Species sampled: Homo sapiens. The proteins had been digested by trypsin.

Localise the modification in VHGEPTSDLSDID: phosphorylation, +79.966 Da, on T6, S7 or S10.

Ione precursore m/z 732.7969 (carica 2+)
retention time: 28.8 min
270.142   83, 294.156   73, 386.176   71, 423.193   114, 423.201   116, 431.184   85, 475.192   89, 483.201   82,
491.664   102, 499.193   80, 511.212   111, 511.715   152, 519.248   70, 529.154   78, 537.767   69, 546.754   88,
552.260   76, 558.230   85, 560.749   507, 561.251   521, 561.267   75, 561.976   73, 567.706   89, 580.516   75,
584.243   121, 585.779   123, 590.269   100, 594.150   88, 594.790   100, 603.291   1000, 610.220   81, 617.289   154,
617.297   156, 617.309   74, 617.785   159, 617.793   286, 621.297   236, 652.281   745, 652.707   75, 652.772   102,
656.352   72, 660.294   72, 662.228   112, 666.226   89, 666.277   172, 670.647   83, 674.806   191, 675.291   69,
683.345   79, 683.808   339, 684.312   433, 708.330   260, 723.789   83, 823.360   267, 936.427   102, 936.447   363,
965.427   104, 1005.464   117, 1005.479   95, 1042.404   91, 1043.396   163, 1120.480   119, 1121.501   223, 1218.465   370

VHGEPTSDLS(ph)DID, modified at S10. Ion(s) b7 at 708.330, b8 at 823.360 and b9 at 936.447: match for S10, no match for S7. Agreement with b7 at 708.330, b8 at 823.360 and b9 at 936.447 is found for S10 but not for T6.

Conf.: very strong
Fragment assignments:
| m/z | ion |
|---|---|
| 529.154 | y4 |
| 1042.404 | y9 |
| 294.156 | b3 |
| 423.201 | b4 |
| 621.297 | b6 |
| 708.330 | b7 |
| 823.360 | b8 |
| 936.447 | b9 |
| 1218.465 | b11 |
| 666.277 | b12^2 |
| 431.184 | y4-H3PO4 |
| 603.291 | b6-H2O |
| 1005.464 | b10-H3PO4 |
| 1120.480 | b11-H3PO4 |
| 560.749 | b11-H3PO4^2 |
| 617.289 | b12-H3PO4^2 |
| 683.808 | precursor-H3PO4^2 |
| 723.789 | precursor-H2O^2 |
| 561.251 | b11-H3PO4^2 M+1 |
| 684.312 | precursor-H3PO4^2 M+1 |